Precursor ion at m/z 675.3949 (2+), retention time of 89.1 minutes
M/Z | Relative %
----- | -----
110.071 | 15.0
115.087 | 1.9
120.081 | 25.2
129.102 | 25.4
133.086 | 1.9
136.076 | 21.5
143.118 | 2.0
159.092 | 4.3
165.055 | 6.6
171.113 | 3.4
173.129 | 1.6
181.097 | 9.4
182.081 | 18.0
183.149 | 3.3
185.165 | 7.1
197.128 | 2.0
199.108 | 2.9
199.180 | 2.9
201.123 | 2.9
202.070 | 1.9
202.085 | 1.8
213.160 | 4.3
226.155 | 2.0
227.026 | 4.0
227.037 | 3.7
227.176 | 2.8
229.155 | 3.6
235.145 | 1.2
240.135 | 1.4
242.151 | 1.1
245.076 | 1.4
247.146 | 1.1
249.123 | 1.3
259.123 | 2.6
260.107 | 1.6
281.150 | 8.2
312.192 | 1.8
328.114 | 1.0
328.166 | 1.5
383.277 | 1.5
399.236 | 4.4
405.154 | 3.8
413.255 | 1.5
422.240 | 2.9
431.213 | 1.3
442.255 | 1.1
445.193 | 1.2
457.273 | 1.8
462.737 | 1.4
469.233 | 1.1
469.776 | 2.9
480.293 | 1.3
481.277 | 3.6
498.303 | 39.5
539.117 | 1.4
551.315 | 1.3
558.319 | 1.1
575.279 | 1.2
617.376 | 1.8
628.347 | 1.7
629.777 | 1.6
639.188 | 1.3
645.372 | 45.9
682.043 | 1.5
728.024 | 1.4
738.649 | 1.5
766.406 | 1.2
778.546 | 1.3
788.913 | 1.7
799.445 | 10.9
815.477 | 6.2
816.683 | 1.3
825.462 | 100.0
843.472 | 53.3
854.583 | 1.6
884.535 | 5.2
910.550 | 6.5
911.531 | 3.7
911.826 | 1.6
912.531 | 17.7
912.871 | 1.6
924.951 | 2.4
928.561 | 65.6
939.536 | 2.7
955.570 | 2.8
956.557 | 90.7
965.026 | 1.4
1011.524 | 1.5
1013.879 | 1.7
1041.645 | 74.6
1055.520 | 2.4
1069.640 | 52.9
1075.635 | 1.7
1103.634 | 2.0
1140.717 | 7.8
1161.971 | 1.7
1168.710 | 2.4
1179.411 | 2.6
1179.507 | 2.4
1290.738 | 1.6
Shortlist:
1. RLLDFPTLLVY - 0.99
Modifications: none
Formula: C66H104N14O16
Monoisotopic mass: 1348.7755 Da
Precursor mass error: -0.2 ppm
Matched intensity: 76%
Bonds covered: 7 of 10
Protein: Microtubule-associated protein 10 (MAP10, Q9P2G4)
Protein positions: 60-70
Organism: Homo sapiens
Stretches of unproven order: R1-L3, P6-T7
Fragment annotation: 182.081 (y1); 281.150 (y2); 383.277 (b3); 498.303 (b4); 645.372 (b5); 843.472 (b7); 422.240 (b7++); 956.557 (b8); 1069.640 (b9); 1168.710 (b10); 480.293 (b4-H2O); 481.277 (b4-NH3); 628.347 (b5-NH3); 825.462 (b7-H2O); 939.536 (b8-NH3); 469.776 (b8-H2O++); 617.376 (a5); 815.477 (a7); 928.561 (a8); 1041.645 (a9); 1140.717 (a10); 171.113 (PT-CO internal); 181.097 (PT-H2O internal); 185.165 (LV-CO internal); 199.108 (PT internal); 199.180 (LL-CO internal); 213.160 (LV internal); 227.176 (LL internal); 312.192 (PTL internal); 120.081 (immonium F); 136.076 (immonium Y)

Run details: The analysed material came from Homo sapiens. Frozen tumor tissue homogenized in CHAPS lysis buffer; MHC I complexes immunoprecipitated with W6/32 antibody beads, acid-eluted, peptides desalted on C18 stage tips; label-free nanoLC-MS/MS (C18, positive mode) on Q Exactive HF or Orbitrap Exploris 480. Sample conditions: material: lung tumor tissue; clinical group: non-small cell lung carcinoma; extract: MHC class I immunoprecipitation (W6/32), eluted peptides. No protease digestion was performed before the peptides were measured.